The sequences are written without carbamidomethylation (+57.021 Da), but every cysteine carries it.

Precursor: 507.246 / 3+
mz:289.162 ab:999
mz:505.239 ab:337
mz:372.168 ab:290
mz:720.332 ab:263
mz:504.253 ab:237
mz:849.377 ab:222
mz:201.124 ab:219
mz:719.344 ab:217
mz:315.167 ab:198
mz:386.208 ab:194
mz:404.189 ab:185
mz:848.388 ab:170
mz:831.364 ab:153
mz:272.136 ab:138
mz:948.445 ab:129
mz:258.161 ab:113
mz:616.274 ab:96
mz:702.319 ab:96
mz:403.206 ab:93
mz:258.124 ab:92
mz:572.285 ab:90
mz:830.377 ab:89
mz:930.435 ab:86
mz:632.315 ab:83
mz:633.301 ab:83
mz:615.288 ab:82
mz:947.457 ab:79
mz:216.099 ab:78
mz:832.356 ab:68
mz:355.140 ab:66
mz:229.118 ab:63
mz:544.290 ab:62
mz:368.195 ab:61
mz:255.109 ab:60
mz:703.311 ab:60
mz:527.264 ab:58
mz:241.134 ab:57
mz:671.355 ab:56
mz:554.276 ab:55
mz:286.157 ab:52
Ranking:
- SINAWVESQTN(+0.98)NR (confidence 0.98)
Modifications: deamidation on N11; Elemental formula: C63H98N20O24; Monoisotopic mass: 1518.7063 Da; Share of listed intensity explained: 79%; Bond coverage: 10 of 12; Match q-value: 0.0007; Observed mass: 1518.716 Da; Order not fixed by the main ion series: S1-I2, N12-R13
Interpreted peaks: y2 289.162, y3 404.189, y4 505.239, y5 633.301, y6 720.332, y7 849.377, y8 948.445, b2 201.124, b3 315.167, b4 386.208, b5 572.285, b6 671.355, y2-NH3 272.136, y5-H2O 615.288, y5-NH3 616.274, y6-H2O 702.319, y6-NH3 703.311, y7-H2O 831.364, y7-NH3 832.356, y8-H2O 930.435, b4-H2O 368.195, b5-H2O 554.276, a5 544.290, int SQ 216.099, int VE 229.118, int AW 258.124, int WV-CO 258.161, int WV 286.157, int NAW 372.168

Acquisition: Sample origin: Galleria mellonella. The study asks whether wax worm (Galleria mellonella larva) saliva and its enzymes oxidize and depolymerize polyethylene. Saliva proteins were profiled by shotgun proteomics, and fractions from size exclusion and ion exchange chromatography were analysed to narrow down candidate oxidases. Saliva diluted in Tris-Cl/NaCl/DTT/glycerol buffer; tryptic peptides separated on Easy-nLC 1000 with PepMap C18 (15 cm), 60 min gradient; Q Exactive HF, data-dependent top-15 HCD, positive mode; Sequest/Proteome Discoverer search. Enzyme: trypsin. Spectra from Q Exactive HF.